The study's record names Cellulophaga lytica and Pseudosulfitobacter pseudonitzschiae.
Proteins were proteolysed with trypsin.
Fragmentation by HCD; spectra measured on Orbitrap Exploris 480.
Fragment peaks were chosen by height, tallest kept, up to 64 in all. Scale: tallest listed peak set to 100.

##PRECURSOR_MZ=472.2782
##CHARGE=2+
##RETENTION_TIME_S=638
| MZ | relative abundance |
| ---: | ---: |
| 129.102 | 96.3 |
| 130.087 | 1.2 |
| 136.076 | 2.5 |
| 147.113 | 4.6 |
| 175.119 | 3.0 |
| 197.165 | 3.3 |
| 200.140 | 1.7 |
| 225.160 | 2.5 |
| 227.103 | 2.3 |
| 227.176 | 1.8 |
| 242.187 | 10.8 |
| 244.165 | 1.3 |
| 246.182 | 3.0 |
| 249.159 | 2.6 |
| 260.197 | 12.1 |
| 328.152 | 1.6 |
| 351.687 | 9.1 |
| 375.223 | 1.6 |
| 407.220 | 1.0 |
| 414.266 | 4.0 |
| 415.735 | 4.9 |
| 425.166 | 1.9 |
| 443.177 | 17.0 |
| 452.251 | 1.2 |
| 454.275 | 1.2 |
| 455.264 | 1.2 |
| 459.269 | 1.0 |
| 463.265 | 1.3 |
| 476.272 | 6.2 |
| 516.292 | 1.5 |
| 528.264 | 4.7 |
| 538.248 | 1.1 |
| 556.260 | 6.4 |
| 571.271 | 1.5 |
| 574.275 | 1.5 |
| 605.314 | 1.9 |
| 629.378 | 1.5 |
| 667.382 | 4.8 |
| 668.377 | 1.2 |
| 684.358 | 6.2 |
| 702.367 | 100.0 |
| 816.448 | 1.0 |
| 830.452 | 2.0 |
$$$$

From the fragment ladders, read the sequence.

The precursor is at m/z 472.2782, its charge is 2+, and its neutral mass is 942.542 Da.

y-ion series, C-terminus onward, starting at 19.018 (water plus a proton):
y1 147.113: +128.095 = K
y2 260.197: +113.084 = L/I
y3 375.223: +115.026 = D
y4 476.272: +101.049 = T
y5 605.314: +129.042 = E
y6 702.367: +97.053 = P
From the last y ion to the intact peptide (MH+): 241.18 = possibly K + L/I (order not shown)

We read the b series from the N-terminus, starting from a proton (1.007):
b2 242.187: +241.180 = possibly K + L/I (order not shown)
b? 684.358: +442.171 = a stretch of undetermined residues
Gap between the last b ion and the whole peptide (MH+, less water): 241.18 = possibly K + L/I (order not shown)

Putting the steps together: [241.180]PETDLK. This is not a full sequence. Leu and Ile weigh the same, so both are written L.

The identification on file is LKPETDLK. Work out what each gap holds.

241.180 Da is LK, whose residues add up to 241.179.
The whole peptide comes to 942.539 Da, against 942.542 measured.

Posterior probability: 0.99
Assignments:
147.113 y1
260.197 y2
375.223 y3
476.272 y4
605.314 y5
702.367 y6
351.687 y6++
415.735 y7++
242.187 b2
684.358 b6
129.102 y1-H2O
130.087 y1-NH3
407.220 y7-NH3++
225.160 b2-NH3
227.103 int PE
328.152 int PET
443.177 int PETD
556.260 int PETDL